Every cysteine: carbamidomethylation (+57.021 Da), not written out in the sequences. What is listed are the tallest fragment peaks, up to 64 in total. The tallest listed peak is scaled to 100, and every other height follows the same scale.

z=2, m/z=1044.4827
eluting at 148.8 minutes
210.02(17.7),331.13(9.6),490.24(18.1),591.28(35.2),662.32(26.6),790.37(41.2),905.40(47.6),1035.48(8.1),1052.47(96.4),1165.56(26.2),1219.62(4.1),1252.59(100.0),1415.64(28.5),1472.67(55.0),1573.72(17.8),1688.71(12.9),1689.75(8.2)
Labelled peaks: y11 (1252.59); y9 (1052.47); y13 (1472.67); y8 (905.40); y7 (790.37); y5 (591.28); y12 (1415.64); y6 (662.32); y10 (1165.56); y4 (490.24); y14 (1573.72); int(TND) (331.13); parent-H2O++ (1035.48)
Peptide call: LATNDTGYSIFDQATNNSR (0.99)
Mods: none
Monoisotopic mass: 2086.9556 Da
Error: -2.3 ppm
Share of listed intensity explained: 92%
Cleavages seen: 11 of 18
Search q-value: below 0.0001
Source protein: Flagellar hook-associated protein FlgL (flgL, Q88ES3)
Neutral mass: 2086.951 Da
Residues the ladder does not order: L1-D5, N16-R19

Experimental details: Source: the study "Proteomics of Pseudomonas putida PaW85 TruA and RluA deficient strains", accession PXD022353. Organism: Pseudomonas putida KT2440. Recorded for this sample: strain: PaW85 (KT2440 isogenic); material: whole cells; genotype: truA deletion; medium: M9 glucose + casamino acids; time: mid-log phase. Enzyme: trypsin. The spectra were recorded on LTQ Orbitrap XL.